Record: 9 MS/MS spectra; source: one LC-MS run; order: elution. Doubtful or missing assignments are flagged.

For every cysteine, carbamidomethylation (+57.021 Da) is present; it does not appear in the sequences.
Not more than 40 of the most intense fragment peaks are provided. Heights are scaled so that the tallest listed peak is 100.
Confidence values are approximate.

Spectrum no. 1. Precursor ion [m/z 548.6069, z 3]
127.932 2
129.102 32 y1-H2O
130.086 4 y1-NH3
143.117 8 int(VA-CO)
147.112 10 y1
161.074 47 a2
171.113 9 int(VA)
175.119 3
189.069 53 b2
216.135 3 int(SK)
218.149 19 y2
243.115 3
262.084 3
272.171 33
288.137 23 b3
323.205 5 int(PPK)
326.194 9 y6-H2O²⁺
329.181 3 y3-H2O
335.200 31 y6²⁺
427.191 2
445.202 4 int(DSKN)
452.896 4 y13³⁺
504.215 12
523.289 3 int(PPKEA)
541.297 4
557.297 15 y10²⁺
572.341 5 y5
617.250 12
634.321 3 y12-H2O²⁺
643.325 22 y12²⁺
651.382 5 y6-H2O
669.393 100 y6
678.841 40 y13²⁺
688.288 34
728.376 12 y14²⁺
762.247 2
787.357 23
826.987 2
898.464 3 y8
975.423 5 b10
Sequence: GMVAGDSKNDPPKEAK
ID confidence: 0.99
Calculated monoisotopic mass: 1642.7985 Da
Matched intensity: 78%
Observed mass: 1642.799 Da

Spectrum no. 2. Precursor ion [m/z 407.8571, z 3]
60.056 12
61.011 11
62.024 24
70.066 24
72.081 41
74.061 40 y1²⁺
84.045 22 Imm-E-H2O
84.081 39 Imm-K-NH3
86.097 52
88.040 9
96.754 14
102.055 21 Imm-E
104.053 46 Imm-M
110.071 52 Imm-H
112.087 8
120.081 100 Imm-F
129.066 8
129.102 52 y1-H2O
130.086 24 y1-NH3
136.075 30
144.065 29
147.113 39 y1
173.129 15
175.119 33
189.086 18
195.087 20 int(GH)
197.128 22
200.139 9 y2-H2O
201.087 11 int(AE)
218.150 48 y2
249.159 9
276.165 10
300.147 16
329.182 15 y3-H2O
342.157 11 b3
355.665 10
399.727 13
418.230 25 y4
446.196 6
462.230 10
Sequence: FGHTETMAEAK
ID confidence: 0.90
Calculated monoisotopic mass: 1220.5496 Da
Matched intensity: 58%
Observed mass: 1220.549 Da

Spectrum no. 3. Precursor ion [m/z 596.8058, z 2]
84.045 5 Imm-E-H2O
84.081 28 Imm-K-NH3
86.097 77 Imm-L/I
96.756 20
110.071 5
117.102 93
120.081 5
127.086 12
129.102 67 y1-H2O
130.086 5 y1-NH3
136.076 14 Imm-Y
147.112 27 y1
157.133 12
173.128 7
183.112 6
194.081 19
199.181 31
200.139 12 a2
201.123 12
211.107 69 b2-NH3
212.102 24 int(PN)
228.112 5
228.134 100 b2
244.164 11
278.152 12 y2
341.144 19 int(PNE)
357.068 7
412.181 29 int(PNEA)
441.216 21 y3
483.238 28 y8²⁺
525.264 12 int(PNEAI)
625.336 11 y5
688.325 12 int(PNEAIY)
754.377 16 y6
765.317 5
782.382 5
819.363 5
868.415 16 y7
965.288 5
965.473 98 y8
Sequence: VQPNEAIYMK
ID confidence: 0.99
Calculated monoisotopic mass: 1191.5958 Da
Matched intensity: 73%
Observed mass: 1191.597 Da

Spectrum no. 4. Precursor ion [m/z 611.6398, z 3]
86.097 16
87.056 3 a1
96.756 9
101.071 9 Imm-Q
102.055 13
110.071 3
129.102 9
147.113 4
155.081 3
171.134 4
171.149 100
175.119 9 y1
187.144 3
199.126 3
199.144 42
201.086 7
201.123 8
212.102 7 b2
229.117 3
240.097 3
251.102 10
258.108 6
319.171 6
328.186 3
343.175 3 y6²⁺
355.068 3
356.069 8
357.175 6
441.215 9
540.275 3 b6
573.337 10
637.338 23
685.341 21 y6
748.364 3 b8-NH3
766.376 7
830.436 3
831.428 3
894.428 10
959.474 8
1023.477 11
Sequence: NPGVATPQAPSQPGPVCR
ID confidence: 0.90
Calculated monoisotopic mass: 1831.8999 Da
Matched intensity: 14%
Observed mass: 1831.898 Da
Apparently also in the isolation window: VVEGAEPVM[Oxidation]FK, 2+, precursor 611.31. Ions: 147.113 = y1, 199.144 = b2, 328.186 = b3, 441.215 = y3, 637.338 = y5, 766.376 = y6, 1023.477 = y9

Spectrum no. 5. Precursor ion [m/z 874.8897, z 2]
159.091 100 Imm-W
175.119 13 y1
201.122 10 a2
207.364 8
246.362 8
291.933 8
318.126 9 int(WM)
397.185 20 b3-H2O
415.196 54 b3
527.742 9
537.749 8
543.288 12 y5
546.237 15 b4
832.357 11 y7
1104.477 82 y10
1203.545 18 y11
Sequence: EVWMVGSQCEPAEAR
ID confidence: 0.90
Calculated monoisotopic mass: 1747.7658 Da
Matched intensity: 89%
Observed mass: 1747.765 Da

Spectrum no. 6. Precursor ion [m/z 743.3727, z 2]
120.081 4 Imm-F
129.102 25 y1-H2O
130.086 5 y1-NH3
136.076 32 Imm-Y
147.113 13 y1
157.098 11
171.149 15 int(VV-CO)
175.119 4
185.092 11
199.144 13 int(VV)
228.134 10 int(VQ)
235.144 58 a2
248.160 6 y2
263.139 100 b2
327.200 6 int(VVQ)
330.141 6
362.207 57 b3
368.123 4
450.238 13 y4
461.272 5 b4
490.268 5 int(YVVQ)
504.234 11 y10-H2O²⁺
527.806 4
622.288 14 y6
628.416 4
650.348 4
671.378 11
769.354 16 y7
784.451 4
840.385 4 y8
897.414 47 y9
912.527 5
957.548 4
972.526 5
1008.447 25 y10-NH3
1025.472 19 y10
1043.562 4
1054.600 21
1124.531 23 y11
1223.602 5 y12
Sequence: VYVVQGAFGDAMTK
ID confidence: 0.99
Calculated monoisotopic mass: 1484.7334 Da
Matched intensity: 84%
Observed mass: 1484.731 Da

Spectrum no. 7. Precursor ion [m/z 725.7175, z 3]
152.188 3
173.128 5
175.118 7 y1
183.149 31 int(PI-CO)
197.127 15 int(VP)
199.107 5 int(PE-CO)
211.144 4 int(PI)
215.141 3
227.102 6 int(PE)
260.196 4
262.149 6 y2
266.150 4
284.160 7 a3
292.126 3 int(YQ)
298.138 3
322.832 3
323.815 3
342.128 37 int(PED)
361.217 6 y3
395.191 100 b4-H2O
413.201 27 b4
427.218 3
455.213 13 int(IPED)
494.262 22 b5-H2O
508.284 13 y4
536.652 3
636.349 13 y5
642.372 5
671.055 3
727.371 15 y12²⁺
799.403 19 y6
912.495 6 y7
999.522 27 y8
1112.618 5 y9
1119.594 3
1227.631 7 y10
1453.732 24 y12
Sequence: [Gln->pyro-Glu]-QSITVPIPEDISLYQFVSR
ID confidence: 0.99
Calculated monoisotopic mass: 2174.1259 Da
Matched intensity: 90%
Observed mass: 2174.131 Da

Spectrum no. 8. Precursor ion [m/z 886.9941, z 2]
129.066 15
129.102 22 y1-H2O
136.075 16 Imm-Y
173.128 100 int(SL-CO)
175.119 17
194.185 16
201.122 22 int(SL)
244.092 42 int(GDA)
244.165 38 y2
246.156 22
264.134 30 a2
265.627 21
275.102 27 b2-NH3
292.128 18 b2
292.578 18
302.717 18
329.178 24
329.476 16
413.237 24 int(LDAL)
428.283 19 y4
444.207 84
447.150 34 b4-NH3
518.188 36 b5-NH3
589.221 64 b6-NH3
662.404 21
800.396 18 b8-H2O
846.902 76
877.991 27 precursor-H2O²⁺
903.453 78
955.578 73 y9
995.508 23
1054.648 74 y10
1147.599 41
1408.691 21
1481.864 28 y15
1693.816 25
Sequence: QYGDAALVSLVLDALPK
ID confidence: 0.90
Calculated monoisotopic mass: 1771.9720 Da
Matched intensity: 57%
Observed mass: 1771.974 Da

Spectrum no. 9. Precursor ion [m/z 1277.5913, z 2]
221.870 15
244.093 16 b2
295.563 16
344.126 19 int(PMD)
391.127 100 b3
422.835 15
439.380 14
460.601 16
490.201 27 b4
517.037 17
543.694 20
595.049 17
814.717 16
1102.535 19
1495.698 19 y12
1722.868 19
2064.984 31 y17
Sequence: NEM[Oxidation]VPMDLIQELFDQGWMSVR
ID confidence: 0.60
Also possible: anything else (confidence 0.40)
Observed mass: 2553.168 Da

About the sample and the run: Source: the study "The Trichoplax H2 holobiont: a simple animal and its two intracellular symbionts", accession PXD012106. The sample under study is from Trichoplax sp. H2. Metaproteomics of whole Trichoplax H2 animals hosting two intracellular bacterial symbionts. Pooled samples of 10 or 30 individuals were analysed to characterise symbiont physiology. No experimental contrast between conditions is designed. Sample details: material: whole animals. Digestion enzyme: trypsin. Run on Q Exactive, fragmented with HCD.